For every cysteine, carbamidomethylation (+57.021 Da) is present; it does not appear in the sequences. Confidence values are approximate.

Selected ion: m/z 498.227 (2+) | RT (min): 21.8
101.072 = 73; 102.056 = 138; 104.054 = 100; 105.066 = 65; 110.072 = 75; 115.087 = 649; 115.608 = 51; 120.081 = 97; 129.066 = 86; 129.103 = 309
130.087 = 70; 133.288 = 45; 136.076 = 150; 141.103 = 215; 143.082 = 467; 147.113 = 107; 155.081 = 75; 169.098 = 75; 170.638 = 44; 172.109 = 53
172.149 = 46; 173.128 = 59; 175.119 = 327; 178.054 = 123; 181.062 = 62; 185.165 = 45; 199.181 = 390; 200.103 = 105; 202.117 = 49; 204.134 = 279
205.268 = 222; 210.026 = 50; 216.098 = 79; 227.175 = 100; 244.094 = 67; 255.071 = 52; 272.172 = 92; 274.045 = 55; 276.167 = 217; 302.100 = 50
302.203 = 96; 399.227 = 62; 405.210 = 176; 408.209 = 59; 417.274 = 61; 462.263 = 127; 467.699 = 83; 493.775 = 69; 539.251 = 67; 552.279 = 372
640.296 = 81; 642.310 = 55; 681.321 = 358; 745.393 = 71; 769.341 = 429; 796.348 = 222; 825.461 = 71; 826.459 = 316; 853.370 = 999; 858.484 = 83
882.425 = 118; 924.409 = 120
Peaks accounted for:
175.119,y1
276.167,y2
405.210,y3
552.279,y4
681.321,y5
796.348,y6
853.370,y7
924.409,y8
143.082,b2
200.103,b3
115.087,a2
172.109,a3
101.072,int(AG-CO)
129.066,int(AG)
244.094,int(AGD)
302.100,int(GDE)
102.056,imm. E
120.081,imm. F
Best hit: AAGDEFETR, probability 99%
Modified residues: none
Formula: C41H62N12O17
Calculated mass: 994.4356 Da
Explained intensity: 48%
Bonds covered: 8 of 8
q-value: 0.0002
Precursor neutral mass: 994.439 Da

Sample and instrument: The sample originates from Homo sapiens. The protease here was trypsin. The data were collected using HCD fragmentation.